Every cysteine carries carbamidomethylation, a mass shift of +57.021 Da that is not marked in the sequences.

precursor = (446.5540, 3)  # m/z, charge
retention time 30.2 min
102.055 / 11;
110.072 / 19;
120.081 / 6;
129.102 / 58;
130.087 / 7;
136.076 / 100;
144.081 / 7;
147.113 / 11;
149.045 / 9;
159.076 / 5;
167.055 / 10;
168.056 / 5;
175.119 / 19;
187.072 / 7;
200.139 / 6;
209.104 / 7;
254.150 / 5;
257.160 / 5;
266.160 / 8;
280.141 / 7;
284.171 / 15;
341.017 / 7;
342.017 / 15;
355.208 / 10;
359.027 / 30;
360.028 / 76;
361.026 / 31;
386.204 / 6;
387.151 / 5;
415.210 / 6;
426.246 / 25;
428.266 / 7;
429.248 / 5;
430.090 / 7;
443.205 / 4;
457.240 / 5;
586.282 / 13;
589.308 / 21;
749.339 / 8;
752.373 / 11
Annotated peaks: y1 +K at 147.113, y2 +H at 284.171, y3 +A at 355.208, y4 +A at 426.246, y5 +Y at 589.308, y6 +Y at 752.373, b2 +AK at 200.139, b4 +AD at 386.204, b5 +A at 457.240, b6 +E at 586.282, b7 +Y at 749.339, y1-18 at 129.102, y1-17 at 130.087, y2-18 at 266.160, b3-17 at 254.150, a5 at 429.248, AD-28 internal at 159.076, AD internal at 187.072, AH internal at 209.104, AAH internal at 280.141, ADAE internal at 387.151, YAAH internal at 443.205, immonium E at 102.055, immonium H at 110.072, immonium Y at 136.076
Peptide candidates: {"AKADAEYYAAHK": "99%"}
Modifications: none; Chemical formula: C60H88N16O19; Protein: Erlin-1 (Erlin1, Q91X78); Species: Mus musculus; Precursor neutral mass: 1336.640 Da

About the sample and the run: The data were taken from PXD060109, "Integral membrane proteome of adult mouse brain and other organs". The sample was taken from Mus musculus. Sample details: genotype: wild type; material: spleen; extract: integral membrane fraction (carbonate-extracted); time: adult. The proteins had been digested by trypsin.